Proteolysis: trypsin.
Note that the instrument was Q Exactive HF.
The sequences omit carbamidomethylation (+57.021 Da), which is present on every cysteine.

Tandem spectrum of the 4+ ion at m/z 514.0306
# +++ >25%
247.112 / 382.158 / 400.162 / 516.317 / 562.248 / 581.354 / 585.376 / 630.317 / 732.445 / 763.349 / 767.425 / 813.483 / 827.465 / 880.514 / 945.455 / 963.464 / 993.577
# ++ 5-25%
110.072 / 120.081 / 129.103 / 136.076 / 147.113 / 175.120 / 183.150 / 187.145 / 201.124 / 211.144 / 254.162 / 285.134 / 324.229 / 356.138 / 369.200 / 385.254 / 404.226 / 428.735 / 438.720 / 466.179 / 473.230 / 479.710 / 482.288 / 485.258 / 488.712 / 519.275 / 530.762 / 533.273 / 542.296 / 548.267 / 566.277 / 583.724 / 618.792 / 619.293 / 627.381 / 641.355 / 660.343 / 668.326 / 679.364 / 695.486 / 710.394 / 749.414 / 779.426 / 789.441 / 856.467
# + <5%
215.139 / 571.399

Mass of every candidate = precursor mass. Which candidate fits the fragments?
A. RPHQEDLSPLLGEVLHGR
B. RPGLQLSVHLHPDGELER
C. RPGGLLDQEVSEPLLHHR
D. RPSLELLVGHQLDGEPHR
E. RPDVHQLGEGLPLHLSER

It's A: RPHQEDLSPLLGEVLHGR. b and y ions that find a matching peak: 14 for A, 3 for B, 2 for C, 3 for D and 2 for E.

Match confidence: 0.99
Ions assigned: immonium H = 110.072; y1 = 175.120; internal PL-CO = 183.150; internal LS = 201.124; internal PL = 211.144; b2 = 254.162; internal PLL = 324.229; y3 = 369.200; b7²⁺ = 438.720; b8-H2O²⁺ = 473.230; y4 = 482.288; b4 = 519.275; b9²⁺ = 530.762; y5 = 581.354; b5-H2O = 630.317; y6 = 710.394; y7-H2O = 749.414; b6 = 763.349; y7 = 767.425; y8 = 880.514; b8-H2O = 945.455; b8 = 963.464; y9 = 993.577